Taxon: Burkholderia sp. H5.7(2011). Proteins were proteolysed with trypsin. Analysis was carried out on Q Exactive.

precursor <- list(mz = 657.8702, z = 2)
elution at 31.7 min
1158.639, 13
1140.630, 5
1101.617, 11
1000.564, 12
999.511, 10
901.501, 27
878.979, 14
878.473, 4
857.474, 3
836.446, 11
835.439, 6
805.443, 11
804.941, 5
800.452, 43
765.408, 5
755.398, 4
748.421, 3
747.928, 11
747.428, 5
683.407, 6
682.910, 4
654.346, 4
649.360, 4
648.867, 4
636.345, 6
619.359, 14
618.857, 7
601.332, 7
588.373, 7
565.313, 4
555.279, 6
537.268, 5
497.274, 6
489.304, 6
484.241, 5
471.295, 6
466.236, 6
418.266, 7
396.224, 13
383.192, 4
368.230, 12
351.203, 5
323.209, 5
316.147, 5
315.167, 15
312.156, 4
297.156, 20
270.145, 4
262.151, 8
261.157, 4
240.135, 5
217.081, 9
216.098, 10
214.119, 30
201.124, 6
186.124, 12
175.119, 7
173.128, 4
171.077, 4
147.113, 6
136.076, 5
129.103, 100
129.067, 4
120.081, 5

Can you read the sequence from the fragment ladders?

A neutral mass of 1313.726 Da follows from the precursor at m/z 657.8702 with charge 2+.

Starting from water plus a proton (19.018), the y series reads from the C-terminus:
y1 147.113: +128.095 = K
y? 418.266: +271.153 = residues not identified by this step
y? 489.304: +71.038 = A
y? 588.373: +99.069 = V
y? 800.452: +212.079 = tentatively D + P, order unknown
y? 901.501: +101.049 = T
y? 1000.564: +99.063 = V
y? 1101.617: +101.053 = T
y? 1158.639: +57.022 = G
Remainder from the last y ion to MH+: 156.09 = V with the terminal +57.02

Reading from the N-terminal end, the b series starts at a proton (1.007):
b2 214.119: +213.112 = tentatively G + R, or N + V, order unknown
b3 315.167: +101.048 = T

The steps fix (cam)-VGTVT[212.079]VA[271.153]K, where a mass stands for residues that they leave open.

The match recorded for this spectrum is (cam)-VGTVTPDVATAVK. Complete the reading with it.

The gap of 212.079 is PD, calculated 212.080.
The gap of 271.153 is TAV, calculated 271.153.
Total: 1313.719 Da calculated, 1313.726 Da from the precursor.

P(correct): 85%
Ions assigned: 147.113: y1 | 418.266: y4 | 489.304: y5 | 588.373: y6 | 800.452: y8 | 901.501: y9 | 1000.564: y10 | 1101.617: y11 | 1158.639: y12 | 214.119: b2 | 315.167: b3 | 471.295: y5-H2O | 1140.630: y12-H2O | 297.156: b3-H2O | 396.224: b4-H2O | 497.274: b5-H2O | 129.103: a1 | 186.124: a2 | 648.867: prec-H2O++ | 649.360: prec-NH3++ | 173.128: internal TV-CO | 201.124: internal TV | 312.156: internal PDV | 383.192: internal PDVA | 484.241: internal PDVAT | 555.279: internal PDVATA